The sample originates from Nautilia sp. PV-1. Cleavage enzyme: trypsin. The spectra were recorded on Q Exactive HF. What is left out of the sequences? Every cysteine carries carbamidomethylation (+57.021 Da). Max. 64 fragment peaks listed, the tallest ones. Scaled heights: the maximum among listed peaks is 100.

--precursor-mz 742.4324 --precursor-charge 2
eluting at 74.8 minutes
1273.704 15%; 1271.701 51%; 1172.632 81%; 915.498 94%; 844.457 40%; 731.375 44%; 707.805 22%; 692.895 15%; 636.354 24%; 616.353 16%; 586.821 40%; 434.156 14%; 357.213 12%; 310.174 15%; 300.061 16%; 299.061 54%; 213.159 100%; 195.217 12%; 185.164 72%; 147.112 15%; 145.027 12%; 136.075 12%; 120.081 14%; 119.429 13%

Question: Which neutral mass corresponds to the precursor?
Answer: By the relation M = (m/z − 1.00728) × 2, M is 1482.850 Da.

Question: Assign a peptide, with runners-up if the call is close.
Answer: VLVSGIALDKNQAR
Estimated probability: 99%

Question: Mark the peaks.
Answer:
  616.353 y(5)
  731.375 y(6)
  844.457 y(7)
  915.498 y(8)
  1172.632 y(11)
  586.821 y(11) 2+
  1271.701 y(12)
  636.354 y(12) 2+
  692.895 y(13) 2+
  213.159 b(2)
  185.164 a(2)
  357.213 internal LDK